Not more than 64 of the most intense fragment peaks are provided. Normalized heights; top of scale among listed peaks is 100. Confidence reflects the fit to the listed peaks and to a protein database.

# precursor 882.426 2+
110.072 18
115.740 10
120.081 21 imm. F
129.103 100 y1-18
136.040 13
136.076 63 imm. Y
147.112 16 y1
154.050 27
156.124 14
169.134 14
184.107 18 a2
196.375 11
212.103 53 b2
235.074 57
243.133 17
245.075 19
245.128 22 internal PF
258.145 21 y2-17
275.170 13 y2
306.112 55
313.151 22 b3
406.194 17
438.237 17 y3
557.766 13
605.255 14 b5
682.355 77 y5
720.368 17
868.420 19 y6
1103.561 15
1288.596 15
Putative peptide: [Delta:H(2)C(2)]-ANTYEKYWPFYQK - probable
Explained intensity: 59% | Bond coverage: 8 of 12 | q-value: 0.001 | Source protein: Glycine amidinotransferase, mitochondrial (GATM, P50440) | Organism: Homo sapiens | Neutral mass: 1762.837 Da | Order taken from the database: A1-N2, Y4-E5, K6-Y7, P9-F10

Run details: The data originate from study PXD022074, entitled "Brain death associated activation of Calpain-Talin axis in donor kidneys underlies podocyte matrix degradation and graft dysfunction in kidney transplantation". Species sampled: Homo sapiens. Sample conditions: run type: fraction series; material: kidney cortex biopsy, pooled; fraction: gel slice 14. The enzyme used for digestion was trypsin. The peptides were measured on Q Exactive HF.